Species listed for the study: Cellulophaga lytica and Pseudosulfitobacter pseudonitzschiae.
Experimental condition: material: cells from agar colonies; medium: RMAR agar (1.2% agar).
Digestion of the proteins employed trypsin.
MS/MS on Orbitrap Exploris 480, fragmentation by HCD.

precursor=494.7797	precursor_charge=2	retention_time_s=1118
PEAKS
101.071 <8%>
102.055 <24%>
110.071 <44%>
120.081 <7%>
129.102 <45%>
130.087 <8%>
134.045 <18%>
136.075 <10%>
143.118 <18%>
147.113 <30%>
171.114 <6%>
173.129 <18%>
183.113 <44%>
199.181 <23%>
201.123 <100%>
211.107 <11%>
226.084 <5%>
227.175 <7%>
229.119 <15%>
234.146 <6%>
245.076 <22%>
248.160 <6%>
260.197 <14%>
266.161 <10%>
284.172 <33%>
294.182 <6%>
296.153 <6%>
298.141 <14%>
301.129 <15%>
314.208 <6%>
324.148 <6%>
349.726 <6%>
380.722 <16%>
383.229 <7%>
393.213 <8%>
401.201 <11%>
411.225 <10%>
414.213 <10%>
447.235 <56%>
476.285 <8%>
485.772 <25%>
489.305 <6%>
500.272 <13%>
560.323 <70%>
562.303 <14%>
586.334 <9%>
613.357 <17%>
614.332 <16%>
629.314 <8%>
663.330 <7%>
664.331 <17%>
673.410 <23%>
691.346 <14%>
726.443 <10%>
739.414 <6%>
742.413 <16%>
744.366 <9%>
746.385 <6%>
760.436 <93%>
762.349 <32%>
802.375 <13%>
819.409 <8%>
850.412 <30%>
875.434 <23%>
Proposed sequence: EVSLIYHK (confident)
Formula: C46H73N11O13
Share of listed intensity explained: 58%
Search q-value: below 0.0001
Protein match: Transcriptional regulator, LysR family (Celly_2508, F0RI44)
Taxon: Cellulophaga lytica
Residues whose order the peaks leave open: E1-V2
Peak assignments:
ion	m/z
a1	102.055
imm H	110.071
y1-H2O	129.102
y1-NH3	130.087
imm Y	136.075
y1	147.113
int. LI-CO	199.181
a2	201.123
b2-H2O	211.107
int. LI	227.175
b2	229.119
y2-H2O	266.161
y2	284.172
b3-H2O	298.141
int. YH	301.129
int. SLI	314.208
y6²⁺	380.722
b4-H2O	411.225
int. IYH	414.213
y3	447.235
precursor-H2O²⁺	485.772
y4	560.323
y5	673.410
y6	760.436